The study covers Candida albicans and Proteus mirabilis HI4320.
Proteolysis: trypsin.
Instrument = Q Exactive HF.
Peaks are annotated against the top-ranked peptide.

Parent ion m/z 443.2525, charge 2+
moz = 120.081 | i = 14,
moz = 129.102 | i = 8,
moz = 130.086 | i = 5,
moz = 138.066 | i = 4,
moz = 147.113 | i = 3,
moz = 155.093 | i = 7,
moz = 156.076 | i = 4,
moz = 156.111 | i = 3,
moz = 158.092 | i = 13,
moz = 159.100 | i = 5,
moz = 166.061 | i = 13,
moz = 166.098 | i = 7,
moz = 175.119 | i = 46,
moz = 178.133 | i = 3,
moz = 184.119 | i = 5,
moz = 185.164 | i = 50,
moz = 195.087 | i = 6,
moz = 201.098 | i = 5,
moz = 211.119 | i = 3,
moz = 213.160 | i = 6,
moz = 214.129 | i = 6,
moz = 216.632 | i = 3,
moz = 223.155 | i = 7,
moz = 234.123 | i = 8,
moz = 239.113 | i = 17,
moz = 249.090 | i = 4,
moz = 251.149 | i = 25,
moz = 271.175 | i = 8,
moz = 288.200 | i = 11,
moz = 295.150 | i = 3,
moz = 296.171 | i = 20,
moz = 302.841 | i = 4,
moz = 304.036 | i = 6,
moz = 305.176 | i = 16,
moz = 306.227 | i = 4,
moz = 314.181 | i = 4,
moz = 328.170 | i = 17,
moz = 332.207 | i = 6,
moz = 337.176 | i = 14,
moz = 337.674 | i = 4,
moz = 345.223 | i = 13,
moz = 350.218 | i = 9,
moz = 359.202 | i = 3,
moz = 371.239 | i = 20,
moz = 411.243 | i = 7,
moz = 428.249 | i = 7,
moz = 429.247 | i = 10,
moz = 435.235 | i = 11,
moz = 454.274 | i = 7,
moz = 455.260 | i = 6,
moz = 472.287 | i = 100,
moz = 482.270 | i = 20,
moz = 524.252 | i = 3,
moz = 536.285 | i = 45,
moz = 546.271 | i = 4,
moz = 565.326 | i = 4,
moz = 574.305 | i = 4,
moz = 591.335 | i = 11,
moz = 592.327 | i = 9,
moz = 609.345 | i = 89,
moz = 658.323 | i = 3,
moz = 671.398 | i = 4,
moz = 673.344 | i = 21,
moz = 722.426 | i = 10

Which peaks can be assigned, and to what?
- y1 +R, 175.119
- y2 +I, 288.200
- y3 +M[Oxidation], 435.235
- y4 +T, 536.285
- y5 +H, 673.344
- y5(2+), 337.176
- b2 +VL, 213.160
- b3 +H, 350.218
- y1-NH3, 158.092
- y2-NH3, 271.175
- y3-CH4SO, 371.239
- y4-CH4SO, 472.287
- y5-CH4SO, 609.345
- y5-CH4SO(2+), 305.176
- y5-H2O(2+), 328.170
- y6-CH4SO, 722.426
- b3-H2O, 332.207
- a2, 185.164

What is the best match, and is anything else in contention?
  VLHTM[Oxidation]IR, 99%

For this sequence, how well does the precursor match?
A theoretical m/z of 443.2524 puts the error at +0.3 ppm.

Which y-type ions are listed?
y1, y2, y3, y4 and y5.